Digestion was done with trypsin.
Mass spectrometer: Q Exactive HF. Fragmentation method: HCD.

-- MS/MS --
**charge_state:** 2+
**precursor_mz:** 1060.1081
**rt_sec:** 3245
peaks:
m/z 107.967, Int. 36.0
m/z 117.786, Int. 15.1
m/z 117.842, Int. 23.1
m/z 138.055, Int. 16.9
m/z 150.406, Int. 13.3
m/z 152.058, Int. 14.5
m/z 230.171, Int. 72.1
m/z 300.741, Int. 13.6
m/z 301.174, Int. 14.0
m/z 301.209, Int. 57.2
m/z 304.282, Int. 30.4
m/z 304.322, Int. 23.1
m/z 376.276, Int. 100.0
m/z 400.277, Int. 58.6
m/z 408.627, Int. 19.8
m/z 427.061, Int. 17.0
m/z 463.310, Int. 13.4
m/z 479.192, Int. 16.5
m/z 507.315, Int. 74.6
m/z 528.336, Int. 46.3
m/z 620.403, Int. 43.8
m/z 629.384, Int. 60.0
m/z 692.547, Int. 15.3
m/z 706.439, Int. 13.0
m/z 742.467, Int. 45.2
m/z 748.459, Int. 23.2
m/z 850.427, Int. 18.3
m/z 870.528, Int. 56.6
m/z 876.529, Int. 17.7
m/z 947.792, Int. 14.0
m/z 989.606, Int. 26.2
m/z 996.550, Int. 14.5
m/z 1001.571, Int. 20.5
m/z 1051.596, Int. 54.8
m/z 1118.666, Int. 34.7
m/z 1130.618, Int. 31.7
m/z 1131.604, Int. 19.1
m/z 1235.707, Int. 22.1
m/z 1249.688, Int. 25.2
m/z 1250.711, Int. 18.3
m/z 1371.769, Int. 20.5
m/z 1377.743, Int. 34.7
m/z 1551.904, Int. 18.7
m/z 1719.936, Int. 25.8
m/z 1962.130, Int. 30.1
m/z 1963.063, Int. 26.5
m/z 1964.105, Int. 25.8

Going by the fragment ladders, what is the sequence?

The precursor is at m/z 1060.1081, its charge is 2+, and its neutral mass is 2118.202 Da.

Series: y; read from: C-terminus; start: water plus a proton (19.018):
y1 376.276: +357.258 = K(+229.16)
y2 507.315: +131.039 = M
y3 620.403: +113.088 = L/I
y4 748.459: +128.056 = Q
y5 876.529: +128.070 = Q
y6 989.606: +113.077 = L/I
y7 1118.666: +129.060 = E
y8 1249.688: +131.022 = M
y9 1377.743: +128.055 = Q
y 1719.936: +342.193 = a gap (could be R + W, in either order)
Last y ion to whole peptide (MH+): 399.27 = a gap (could be A + V, or G + L/I, after taking off the terminal +229.16, in either order)

Take a proton (1.007) as the start and read the b series from the N-terminus:
b1 301.209: +300.202 = A with the terminal +229.16
b2 400.277: +99.068 = V
b3 528.336: +128.059 = Q
b4 629.384: +101.048 = T
b5 742.467: +113.083 = L/I
b6 870.528: +128.061 = Q
b7 1001.571: +131.043 = M
b8 1130.618: +129.047 = E
b10 1371.769: +241.151 = a gap (could be L/I + Q, in either order)

Peptide match [TMT6plex]-AVQTLQMELQQIMK[TMT6plex]; calc. mass 2118.195 Da. The ladders do not distinguish L from I.

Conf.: almost certain
Assignments: 230.171 (intact tag), 301.209 (b1), 376.276 (y1), 400.277 (b2), 507.315 (y2), 528.336 (b3), 620.403 (y3), 629.384 (b4), 742.467 (b5), 748.459 (y4), 870.528 (b6), 876.529 (y5), 989.606 (y6), 1001.571 (b7), 1051.596 (prec-NH3(2+)), 1118.666 (y7), 1130.618 (b8), 1249.688 (y8), 1371.769 (b10), 1377.743 (y9), 1719.936 (y12)